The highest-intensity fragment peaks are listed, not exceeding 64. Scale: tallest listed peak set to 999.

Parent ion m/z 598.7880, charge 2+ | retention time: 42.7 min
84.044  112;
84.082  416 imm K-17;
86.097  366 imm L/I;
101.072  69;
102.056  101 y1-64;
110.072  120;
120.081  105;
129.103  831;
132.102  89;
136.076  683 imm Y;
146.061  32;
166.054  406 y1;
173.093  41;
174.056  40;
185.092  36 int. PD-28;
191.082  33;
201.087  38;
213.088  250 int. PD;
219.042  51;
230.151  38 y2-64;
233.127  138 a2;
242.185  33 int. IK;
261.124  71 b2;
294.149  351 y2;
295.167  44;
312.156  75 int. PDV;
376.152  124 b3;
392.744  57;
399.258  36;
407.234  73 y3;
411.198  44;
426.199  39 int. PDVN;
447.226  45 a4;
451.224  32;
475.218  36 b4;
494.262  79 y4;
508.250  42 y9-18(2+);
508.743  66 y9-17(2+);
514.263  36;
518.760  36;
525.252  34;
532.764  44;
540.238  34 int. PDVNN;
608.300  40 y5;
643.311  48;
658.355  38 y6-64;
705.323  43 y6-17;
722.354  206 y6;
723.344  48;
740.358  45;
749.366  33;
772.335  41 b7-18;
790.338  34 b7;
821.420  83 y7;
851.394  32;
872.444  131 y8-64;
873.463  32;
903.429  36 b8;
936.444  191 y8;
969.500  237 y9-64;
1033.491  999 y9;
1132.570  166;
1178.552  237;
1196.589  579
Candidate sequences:
  YPDVNNSIKM(ox), probability 99%
Modified residues: oxidation on M10; Formula: C51H81N13O18S; Calculated monoisotopic mass: 1195.5543 Da; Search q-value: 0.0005; Observed mass: 1195.561 Da; Residues whose order the peaks leave open: none

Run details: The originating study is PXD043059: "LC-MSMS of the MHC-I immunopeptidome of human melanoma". Taxonomy: Homo sapiens. Sample conditions: extract: MHC class I immunoprecipitated peptides. The analysis was done without digesting the sample with a protease. The instrument was orbitrap.